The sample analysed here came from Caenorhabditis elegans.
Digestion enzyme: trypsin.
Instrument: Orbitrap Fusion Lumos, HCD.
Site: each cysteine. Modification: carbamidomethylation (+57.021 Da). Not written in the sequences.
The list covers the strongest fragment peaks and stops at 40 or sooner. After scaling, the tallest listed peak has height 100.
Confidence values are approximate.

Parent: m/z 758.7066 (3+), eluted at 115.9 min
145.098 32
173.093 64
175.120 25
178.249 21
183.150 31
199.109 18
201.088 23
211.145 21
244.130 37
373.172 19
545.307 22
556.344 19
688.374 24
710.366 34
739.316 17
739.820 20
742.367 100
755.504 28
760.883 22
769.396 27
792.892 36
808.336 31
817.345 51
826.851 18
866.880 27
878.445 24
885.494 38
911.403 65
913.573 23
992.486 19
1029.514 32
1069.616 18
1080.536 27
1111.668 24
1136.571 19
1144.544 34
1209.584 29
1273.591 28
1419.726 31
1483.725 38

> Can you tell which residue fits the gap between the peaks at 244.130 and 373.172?
The separation is 129.042, consistent with glutamate (E) at residue mass 129.043.

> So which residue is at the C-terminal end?
Arginine, symbol R.

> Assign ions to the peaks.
{"175.12": "y1", "545.31": "y4", "769.40": "y6", "1029.51": "y8", "1144.54": "y9", "1273.59": "y10", "1483.73": "y12", "742.37": "y12++", "792.89": "y13++", "173.09": "b2", "244.13": "b3", "373.17": "b4", "1209.58": "y10-CH4SO", "1419.73": "y12-CH4SO", "710.37": "y12-CH4SO++", "145.10": "a2", "183.15": "internal PI-CO", "199.11": "internal TP", "201.09": "internal AE", "211.15": "internal PI"}

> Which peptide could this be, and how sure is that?
TAAEFGLTPIEN(deam)M(ox)LSHQLER (prob. 0.99)